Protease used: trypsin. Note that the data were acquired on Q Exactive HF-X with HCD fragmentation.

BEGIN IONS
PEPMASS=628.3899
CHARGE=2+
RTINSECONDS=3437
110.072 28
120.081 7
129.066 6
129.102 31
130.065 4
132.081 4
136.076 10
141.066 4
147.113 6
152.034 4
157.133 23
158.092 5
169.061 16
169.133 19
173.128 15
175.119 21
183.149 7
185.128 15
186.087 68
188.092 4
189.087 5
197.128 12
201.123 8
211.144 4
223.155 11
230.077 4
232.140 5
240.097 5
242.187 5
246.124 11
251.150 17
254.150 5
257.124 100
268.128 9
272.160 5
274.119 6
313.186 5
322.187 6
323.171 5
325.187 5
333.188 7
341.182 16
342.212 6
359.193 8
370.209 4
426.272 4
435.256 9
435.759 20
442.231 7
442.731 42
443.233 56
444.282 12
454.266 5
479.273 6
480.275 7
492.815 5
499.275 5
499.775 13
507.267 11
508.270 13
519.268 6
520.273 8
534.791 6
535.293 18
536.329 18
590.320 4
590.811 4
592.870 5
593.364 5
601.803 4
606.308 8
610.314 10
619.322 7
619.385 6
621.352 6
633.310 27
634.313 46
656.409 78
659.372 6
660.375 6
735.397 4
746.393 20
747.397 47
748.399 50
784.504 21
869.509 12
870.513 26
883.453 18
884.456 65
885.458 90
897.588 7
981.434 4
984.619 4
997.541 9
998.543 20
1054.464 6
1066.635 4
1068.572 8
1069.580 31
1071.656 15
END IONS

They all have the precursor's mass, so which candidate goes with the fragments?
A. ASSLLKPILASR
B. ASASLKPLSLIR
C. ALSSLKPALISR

Choose C, ALSSLKPALISR. Per candidate, the matched b and y ions number 7 for A, 2 for B and 12 for C.

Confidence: very strong
Fragment assignments: 175.119: y1, 656.409: y6, 784.504: y7, 897.588: y8, 984.619: y9, 492.815: y9++, 1071.656: y10, 536.329: y10++, 592.870: y11++, 185.128: b2, 272.160: b3, 359.193: b4, 158.092: y1-NH3, 254.150: b3-H2O, 341.182: b4-H2O, 454.266: b5-H2O, 157.133: a2, 619.385: precursor-H2O++